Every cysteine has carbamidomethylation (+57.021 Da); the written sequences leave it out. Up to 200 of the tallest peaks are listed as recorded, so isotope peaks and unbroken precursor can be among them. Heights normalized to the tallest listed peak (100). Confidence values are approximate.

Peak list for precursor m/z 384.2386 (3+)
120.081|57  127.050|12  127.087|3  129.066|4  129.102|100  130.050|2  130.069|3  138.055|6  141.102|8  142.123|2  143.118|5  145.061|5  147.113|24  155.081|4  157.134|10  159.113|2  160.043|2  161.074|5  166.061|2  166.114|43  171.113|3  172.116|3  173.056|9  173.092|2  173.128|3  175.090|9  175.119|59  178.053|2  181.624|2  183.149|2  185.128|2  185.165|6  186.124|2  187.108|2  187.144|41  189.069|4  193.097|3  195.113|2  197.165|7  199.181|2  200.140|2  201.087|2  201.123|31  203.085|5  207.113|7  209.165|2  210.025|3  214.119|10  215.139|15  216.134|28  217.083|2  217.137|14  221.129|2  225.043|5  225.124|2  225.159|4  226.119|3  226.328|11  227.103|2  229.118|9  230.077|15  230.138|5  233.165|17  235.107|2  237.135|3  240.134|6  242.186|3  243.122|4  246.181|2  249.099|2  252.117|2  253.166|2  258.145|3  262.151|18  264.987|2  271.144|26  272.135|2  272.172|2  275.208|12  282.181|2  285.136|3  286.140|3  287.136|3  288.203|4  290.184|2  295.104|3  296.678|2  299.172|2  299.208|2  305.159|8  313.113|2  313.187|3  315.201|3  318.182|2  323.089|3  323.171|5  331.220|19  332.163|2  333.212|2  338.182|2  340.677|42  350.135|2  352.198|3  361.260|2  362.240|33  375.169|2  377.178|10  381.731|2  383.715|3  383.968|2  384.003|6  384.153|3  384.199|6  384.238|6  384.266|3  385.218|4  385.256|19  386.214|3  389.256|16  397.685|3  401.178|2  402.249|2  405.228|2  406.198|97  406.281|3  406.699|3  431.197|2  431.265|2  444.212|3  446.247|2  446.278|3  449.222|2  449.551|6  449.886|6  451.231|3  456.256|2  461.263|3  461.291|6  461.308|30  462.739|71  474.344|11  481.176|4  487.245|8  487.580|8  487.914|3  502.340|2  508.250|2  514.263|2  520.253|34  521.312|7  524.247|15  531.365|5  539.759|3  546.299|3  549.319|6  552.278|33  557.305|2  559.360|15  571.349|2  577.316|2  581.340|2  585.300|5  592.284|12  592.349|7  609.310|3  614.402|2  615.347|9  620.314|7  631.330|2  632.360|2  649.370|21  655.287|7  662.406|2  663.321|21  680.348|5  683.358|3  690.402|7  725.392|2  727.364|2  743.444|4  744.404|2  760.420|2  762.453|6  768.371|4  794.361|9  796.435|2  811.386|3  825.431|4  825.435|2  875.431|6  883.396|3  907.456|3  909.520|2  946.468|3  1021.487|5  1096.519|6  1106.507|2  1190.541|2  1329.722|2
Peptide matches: {"KLFIGMVSKK": "very high"}
Modifications: none; Monoisotopic mass: 1149.6944 Da; Mass error: -0.4 ppm; Backbone bonds with an ion: 8 of 9; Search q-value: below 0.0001; Organism: Rattus norvegicus; Measured neutral mass: 1149.694 Da
Explained peaks: y1 at 147.113; y2 at 275.208; y3 at 362.240; y3^2 at 181.624; y4 at 461.308; y5 at 592.349; y5^2 at 296.678; y6 at 649.370; y7 at 762.453; y7^2 at 381.731; y8 at 909.520; b2 at 242.186; b3 at 389.256; b4 at 502.340; b5 at 559.360; b6 at 690.402; y1-H2O at 129.102; b2-NH3 at 225.159; b3-H2O^2 at 186.124; a3 at 361.260; a4 at 474.344; a5 at 531.365; a6 at 662.406; prec^3 at 384.238; Imm-F at 120.081
Probably mixed in: GGDLMAYDRR (3+), giving y1 at 175.119; b3 at 230.077; y2 at 331.220; y3 at 446.247; y4 at 609.310; y5 at 680.348; y6 at 811.386; y9 at 1096.519

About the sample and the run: Species sampled: Rattus norvegicus. Visual cortex homogenized in 8 M urea, reduced, alkylated, trypsin digested, C18 cleanup; nanoLC on PepMap Neo C18 with Orbitrap Exploris 480, positive mode, DDA (90 min gradient) and DIA (60 min, variable 8 m/z windows). Sample conditions: strain: Brown Norway; material: visual cortex; treatment: orchiectomy. Digested with trypsin. Instrument = Orbitrap Exploris 480.